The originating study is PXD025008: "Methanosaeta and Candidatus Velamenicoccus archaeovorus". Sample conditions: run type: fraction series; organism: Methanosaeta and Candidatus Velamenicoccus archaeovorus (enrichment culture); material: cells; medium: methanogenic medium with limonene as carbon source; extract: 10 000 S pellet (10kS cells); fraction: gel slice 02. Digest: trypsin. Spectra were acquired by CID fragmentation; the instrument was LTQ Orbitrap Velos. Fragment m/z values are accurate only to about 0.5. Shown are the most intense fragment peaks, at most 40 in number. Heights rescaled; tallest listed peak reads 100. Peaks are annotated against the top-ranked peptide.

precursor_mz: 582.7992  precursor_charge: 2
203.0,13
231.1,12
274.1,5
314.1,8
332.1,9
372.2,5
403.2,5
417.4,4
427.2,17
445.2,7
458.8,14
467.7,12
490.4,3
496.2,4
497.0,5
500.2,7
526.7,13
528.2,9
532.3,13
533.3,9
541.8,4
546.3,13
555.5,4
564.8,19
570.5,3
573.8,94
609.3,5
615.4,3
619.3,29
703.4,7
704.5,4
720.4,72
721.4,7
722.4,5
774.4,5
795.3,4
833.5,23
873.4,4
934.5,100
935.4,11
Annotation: a2 at 203.0; b2 at 231.1; y2 at 274.1; b3-H2O at 314.1; b3 at 332.1; y3 at 403.2; b4-H2O at 427.2; b4 at 445.2; y8-H2O++ at 458.8; y8++ at 467.7; b5-H2O at 528.2; y4 at 532.3; b5 at 546.3; precursor-H2O++ at 573.8; b6-H2O at 615.4; y5 at 619.3; y6 at 720.4; y6 iso1 at 721.4; y7 at 833.5; b8-H2O at 873.4; y8 at 934.5; y8 iso1 at 935.4
What it could be:
1) MVTITSEEVR: secure
Chemical formula: C48H85N13O18S | Theoretical neutral mass: 1163.5856 Da | Matched intensity: 81% | Neutral mass: 1163.584 Da | Residues whose order the peaks leave open: M1-V2, V9-R10